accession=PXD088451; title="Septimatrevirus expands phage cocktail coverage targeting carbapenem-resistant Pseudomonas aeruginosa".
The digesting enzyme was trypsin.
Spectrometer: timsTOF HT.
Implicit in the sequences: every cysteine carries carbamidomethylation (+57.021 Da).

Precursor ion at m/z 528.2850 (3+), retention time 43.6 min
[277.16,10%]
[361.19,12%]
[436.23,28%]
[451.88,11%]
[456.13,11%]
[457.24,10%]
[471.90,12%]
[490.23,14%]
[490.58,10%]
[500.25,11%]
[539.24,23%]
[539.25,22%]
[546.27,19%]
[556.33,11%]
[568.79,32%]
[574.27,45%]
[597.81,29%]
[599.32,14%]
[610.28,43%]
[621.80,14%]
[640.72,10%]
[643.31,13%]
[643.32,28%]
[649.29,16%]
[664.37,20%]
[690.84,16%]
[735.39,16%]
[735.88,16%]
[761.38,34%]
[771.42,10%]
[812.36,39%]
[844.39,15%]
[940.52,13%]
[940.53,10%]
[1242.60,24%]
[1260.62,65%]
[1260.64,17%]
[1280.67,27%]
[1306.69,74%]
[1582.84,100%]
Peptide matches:
* LYLGHLDKPAGDQR, 0.99
Calculated mass: 1581.8263 Da | Precursor error: +4.3 ppm | Matched intensity: 38% | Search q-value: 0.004 | Measured neutral mass: 1581.833 Da
Peak labels:
- precursor, 1582.84
- y12, 1306.69
- y10(2+), 568.79
- y12(3+), 436.23
- y6, 643.32
- b12, 1280.67
- y5, 546.27
- y13(2+), 735.39
- b8, 940.52
- y7, 771.42
- b2, 277.16